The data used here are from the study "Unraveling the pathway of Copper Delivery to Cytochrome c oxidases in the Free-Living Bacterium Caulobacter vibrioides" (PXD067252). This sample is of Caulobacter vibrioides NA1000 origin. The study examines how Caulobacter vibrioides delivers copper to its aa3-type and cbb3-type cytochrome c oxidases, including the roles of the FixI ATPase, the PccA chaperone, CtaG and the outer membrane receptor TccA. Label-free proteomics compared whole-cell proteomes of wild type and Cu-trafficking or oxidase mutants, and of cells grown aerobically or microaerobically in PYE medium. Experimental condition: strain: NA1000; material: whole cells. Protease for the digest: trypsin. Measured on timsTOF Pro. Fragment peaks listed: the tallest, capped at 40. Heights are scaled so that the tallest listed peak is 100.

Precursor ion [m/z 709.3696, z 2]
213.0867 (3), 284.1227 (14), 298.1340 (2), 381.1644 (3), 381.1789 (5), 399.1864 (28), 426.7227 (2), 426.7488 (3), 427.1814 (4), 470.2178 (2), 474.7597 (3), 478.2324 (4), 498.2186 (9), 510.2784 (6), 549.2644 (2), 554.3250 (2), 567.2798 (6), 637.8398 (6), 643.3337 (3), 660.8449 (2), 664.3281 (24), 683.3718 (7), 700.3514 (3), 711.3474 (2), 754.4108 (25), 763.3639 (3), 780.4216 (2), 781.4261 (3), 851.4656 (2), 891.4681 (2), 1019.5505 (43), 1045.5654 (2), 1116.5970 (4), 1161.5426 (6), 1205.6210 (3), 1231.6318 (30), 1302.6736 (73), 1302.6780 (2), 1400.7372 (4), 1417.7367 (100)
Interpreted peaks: {"1417.7367": "precursor", "1302.6736": "b13", "1019.5505": "b10", "1231.6318": "b12", "399.1864": "y4", "754.4108": "b7", "664.3281": "y7", "284.1227": "y3-H2O", "498.2186": "internal PAEEA", "683.3718": "b6", "510.2784": "b10^2+", "1161.5426": "y12", "567.2798": "y6", "381.1789": "y4-H2O", "427.1814": "internal PAEE", "1116.5970": "b11", "478.2324": "internal PPAPD", "474.7597": "b9^2+", "213.0867": "internal PD", "851.4656": "b8", "549.2644": "y6-H2O", "554.3250": "b5", "470.2178": "y5"}
Leading candidate: KKPAEEAPPAPDAP - 99%
Mods: none
Mass error: -0.2 ppm
Intensity explained: 90%
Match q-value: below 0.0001
From protein: Glycerol-3-phosphate acyltransferase (plsY, B8GZK4)
Residues: 205-218
Residues whose order the peaks leave open: P3-E5